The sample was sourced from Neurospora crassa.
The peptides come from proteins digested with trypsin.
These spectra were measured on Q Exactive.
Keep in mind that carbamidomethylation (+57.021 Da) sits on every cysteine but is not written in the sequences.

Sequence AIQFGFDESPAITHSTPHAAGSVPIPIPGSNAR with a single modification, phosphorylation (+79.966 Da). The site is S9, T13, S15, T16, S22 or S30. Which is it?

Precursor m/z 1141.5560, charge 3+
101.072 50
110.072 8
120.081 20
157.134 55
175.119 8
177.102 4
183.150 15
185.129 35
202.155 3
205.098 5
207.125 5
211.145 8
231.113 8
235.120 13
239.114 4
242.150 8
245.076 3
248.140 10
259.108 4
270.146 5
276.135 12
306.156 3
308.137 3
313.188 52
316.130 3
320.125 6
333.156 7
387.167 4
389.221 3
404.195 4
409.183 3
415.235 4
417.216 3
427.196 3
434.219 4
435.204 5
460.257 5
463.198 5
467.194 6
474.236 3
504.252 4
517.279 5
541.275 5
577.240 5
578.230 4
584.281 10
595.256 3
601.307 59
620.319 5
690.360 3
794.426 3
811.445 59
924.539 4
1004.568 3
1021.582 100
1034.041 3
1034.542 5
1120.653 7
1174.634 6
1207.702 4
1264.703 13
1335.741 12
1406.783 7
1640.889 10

With the modification on S9 there is a fit to y21(2+) at 1034.041 and y24(2+) at 1174.634; with it on T13 there is not. y21(2+) at 1034.041 and y24(2+) at 1174.634 can be matched with the modification on S9, but not with it on S15. Ion(s) y21(2+) at 1034.041 and y24(2+) at 1174.634: match for S9, no match for T16. site: S9 | peptide: AIQFGFDES[Phospho]PAITHSTPHAAGSVPIPIPGSNAR.

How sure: 0.95
Identified fragments: 1021.582 -> y10; 811.445 -> y8; 601.307 -> y6; 157.134 -> a2; 313.188 -> b3; 101.072 -> Imm-Q; 185.129 -> b2; 120.081 -> Imm-F; 183.150 -> int. PI-CO; 1264.703 -> y13; 235.120 -> int. PH; 276.135 -> int. QF; 1335.741 -> y14; 584.281 -> y6-NH3; 248.140 -> int. QF-CO; 1640.889 -> y17; 242.150 -> int. IQ; 211.145 -> int. PI; 175.119 -> y1; 110.072 -> Imm-H; 333.156 -> int. QFG; 1406.783 -> y15; 1120.653 -> y11; 467.194 -> int. FGFD; 1174.634 -> y24(2+); 320.125 -> int. GFD; 205.098 -> int. FG; 207.125 -> int. PH-CO; 460.257 -> b4; 517.279 -> b5; 1034.542 -> y21(2+) isotope; 504.252 -> y5; 434.219 -> int. PHAAG; 239.114 -> int. TH; 177.102 -> int. FG-CO; 794.426 -> y8-NH3; 389.221 -> int. IQF; 306.156 -> int. PHA; 245.076 -> int. DE; 427.196 -> int. THST; 1034.041 -> y21(2+)